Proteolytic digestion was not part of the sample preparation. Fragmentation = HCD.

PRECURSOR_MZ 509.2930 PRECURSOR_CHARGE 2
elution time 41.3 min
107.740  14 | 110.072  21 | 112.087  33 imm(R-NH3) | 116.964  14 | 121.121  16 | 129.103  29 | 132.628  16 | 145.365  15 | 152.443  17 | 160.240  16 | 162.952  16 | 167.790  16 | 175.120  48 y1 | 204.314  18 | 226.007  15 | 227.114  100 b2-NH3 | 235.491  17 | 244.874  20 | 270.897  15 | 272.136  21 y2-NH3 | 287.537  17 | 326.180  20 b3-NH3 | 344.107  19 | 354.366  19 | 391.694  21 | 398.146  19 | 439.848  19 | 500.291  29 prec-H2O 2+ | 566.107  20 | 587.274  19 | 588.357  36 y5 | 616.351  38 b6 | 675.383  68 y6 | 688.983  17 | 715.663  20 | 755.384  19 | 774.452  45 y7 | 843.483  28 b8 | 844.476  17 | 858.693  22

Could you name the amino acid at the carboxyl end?
R = arginine.

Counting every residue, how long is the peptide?
A total of 9 residues.

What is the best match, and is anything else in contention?
1. SRVSSVLNR, probability 0.99